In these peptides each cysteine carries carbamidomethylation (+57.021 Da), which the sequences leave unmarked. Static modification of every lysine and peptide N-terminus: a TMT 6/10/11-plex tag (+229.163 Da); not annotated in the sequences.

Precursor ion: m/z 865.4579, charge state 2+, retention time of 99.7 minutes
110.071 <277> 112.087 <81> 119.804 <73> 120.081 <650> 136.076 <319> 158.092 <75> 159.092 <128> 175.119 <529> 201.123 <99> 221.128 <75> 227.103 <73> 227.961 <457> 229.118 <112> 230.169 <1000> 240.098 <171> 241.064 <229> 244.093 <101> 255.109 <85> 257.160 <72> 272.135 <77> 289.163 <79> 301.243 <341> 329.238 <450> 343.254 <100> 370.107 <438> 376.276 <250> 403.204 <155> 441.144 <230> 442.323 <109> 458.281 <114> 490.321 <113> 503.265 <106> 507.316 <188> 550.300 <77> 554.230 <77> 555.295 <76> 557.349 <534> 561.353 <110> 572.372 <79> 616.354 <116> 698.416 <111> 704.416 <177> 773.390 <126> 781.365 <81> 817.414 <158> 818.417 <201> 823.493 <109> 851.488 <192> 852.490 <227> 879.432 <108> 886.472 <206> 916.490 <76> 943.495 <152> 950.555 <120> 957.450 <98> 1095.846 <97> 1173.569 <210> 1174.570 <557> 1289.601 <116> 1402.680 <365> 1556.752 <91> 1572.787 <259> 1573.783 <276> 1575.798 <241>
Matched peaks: 175.119 [y1 +R]; 289.163 [y2 +N]; 403.204 [y3 +N]; 879.432 [y7]; 1173.569 [y9 +FF]; 329.238 [b1 +V]; 442.323 [b2 +I]; 557.349 [b3 +D]; 704.416 [b4 +F]; 851.488 [b5 +F]; 950.555 [b6 +V]; 158.092 [y1-NH3]; 272.135 [y2-NH3]; 301.243 [a1]; 823.493 [a5]; 112.087 [imm. R-NH3]; 120.081 [imm. F]; 230.169 [tag ion]
Candidate: VIDFFVTFENNR (0.99)
Modified residues: only the fixed ones
Molecular formula: C78[13C]4H121N18[15N]O22
Calculated monoisotopic mass: 1728.9038 Da
Error: -1.5 ppm
Explained intensity: 39%
Cleavages seen: 9 of 11
Protein match: Lethal(2) giant larvae protein (l(2)gl, P08111)
Species: Drosophila melanogaster
Order taken from the database: T7-E9

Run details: Source species: Drosophila melanogaster. Enzyme: trypsin. Mass spectrometer: Orbitrap Fusion. Fragmentation method: HCD.